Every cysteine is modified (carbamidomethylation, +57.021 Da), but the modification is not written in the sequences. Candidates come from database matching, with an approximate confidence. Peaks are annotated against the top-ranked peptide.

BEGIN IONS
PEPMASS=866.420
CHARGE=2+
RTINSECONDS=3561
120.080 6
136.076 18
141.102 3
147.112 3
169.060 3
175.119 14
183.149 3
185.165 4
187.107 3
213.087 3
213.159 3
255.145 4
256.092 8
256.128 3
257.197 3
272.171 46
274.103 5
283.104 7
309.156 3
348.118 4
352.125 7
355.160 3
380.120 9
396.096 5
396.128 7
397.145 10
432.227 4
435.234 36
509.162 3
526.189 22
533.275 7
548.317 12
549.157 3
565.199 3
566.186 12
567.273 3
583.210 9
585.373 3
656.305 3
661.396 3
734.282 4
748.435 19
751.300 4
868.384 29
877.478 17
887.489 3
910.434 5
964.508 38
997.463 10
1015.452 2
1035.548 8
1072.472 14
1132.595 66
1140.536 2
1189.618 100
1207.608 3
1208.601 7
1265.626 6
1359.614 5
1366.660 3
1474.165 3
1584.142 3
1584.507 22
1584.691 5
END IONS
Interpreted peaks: 175.119: y_1, 272.171: y_2, 435.234: y_3, 548.317: y_4, 661.396: y_5, 748.435: y_6, 877.478: y_7, 964.508: y_8, 1035.548: y_9, 1132.595: y_10, 1189.618: y_11, 255.145: y_2-NH3, 169.060: b_2-NH3, 283.104: b_3-NH3, 397.145: b_4-NH3, 526.189: b_5-NH3, 583.210: b_6-NH3, 751.300: b_8-NH3, 256.128: internal PAS, 355.160: internal EGPA, 136.076: Imm-Y
Sequences that fit:
* QGNNEGPASESLLYPR 99%
PTMs: none | Formula: C73H114N22O27 | Calculated monoisotopic mass: 1730.8224 Da | Backbone bonds with an ion: 11 of 15 | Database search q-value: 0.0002 | Protein: Glucose transport protein (GTP1, Q26579) | Organism: Schistosoma mansoni
Probable second peptide in the scan: DSYTGPISTEFTGPMK (2+), giving 147.112: y_1, 432.227: y_4, 533.275: y_5, 910.434: y_8, 997.463: y_9, 1207.608: y_11, 1584.691: b_15

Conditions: Sample from Schistosoma mansoni. Sample conditions: material: esophageal fragment of adult worm; time: adult, 45 days after mouse infection. The digestion used trypsin. The instrument was Q Exactive HF.